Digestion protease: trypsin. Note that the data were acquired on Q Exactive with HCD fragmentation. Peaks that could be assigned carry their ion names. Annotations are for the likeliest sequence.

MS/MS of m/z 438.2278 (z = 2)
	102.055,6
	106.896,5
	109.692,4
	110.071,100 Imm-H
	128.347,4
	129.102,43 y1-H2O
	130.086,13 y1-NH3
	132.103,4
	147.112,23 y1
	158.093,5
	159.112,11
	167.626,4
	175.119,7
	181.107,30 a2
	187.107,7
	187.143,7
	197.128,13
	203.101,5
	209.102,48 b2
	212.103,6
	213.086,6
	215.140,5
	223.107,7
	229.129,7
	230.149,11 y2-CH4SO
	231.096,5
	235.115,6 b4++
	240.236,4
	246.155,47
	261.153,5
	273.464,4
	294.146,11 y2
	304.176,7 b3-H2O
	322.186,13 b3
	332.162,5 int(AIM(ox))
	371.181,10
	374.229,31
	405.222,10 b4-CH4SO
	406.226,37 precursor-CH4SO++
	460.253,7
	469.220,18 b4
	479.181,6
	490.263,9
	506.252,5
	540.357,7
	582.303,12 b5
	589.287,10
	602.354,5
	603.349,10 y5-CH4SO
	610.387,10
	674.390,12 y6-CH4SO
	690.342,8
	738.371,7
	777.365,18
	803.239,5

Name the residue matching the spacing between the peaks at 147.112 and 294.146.
The difference is 147.034, which corresponds to methionine (M) with oxidation, residue mass 147.035.

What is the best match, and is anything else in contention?
HAIM(ox)LM(ox)K
How sure: confident
Looks chimeric with: VSTEVDAR [z=2] - y1 at 175.12 | b2 at 187.11 | y2 at 246.16 | y4 at 460.25 | y5 at 589.29 | y6 at 690.34 | y7 at 777.37